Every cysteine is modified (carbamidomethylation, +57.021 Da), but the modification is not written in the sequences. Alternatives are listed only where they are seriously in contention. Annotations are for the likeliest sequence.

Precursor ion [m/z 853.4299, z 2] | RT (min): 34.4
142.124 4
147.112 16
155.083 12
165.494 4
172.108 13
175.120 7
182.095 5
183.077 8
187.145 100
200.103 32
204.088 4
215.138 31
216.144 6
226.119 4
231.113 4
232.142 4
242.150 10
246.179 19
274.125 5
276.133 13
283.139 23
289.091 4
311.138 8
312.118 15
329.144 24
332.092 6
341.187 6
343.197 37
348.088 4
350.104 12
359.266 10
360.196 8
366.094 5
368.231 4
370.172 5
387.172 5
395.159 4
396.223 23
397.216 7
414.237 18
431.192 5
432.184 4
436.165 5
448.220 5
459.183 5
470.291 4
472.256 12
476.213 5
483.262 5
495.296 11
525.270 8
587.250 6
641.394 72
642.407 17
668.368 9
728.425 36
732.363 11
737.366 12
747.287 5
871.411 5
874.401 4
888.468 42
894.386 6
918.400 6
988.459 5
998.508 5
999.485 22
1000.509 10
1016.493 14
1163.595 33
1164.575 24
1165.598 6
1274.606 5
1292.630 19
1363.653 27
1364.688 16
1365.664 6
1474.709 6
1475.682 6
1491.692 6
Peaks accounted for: {"147.11": "y1", "246.18": "y2", "359.27": "y3", "641.39": "y6", "728.43": "y7", "888.47": "y8", "1163.60": "y10", "1292.63": "y11", "1363.65": "y12", "215.14": "b2", "343.20": "b3", "414.24": "b4", "470.29": "y4-NH3", "998.51": "y9-H2O", "999.49": "y9-NH3", "1274.61": "y11-H2O", "1474.71": "y13-NH3", "737.37": "y13-H2O++", "396.22": "b4-H2O", "525.27": "b5-H2O", "187.15": "a2", "172.11": "internal QA-CO", "200.10": "internal QA", "242.15": "internal IQ", "276.13": "internal FQ", "283.14": "internal PGQ", "329.14": "internal QAE", "370.17": "internal SPGQ", "436.17": "internal FQC", "476.21": "internal QAEF"}
Potential peptides:
* TIQAEFQCSPGQIVK (99%)
Monoisotopic mass: 1704.8505 Da
Precursor mass error: -3.1 ppm
Bond coverage: 10 of 14
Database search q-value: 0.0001
Residues whose order the peaks leave open: T1-I2, F6-Q7, P10-Q12

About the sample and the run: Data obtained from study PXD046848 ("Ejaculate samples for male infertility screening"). The sample was sourced from Homo sapiens. Enzyme used for proteolysis: trypsin. Data acquired on Q Exactive HF.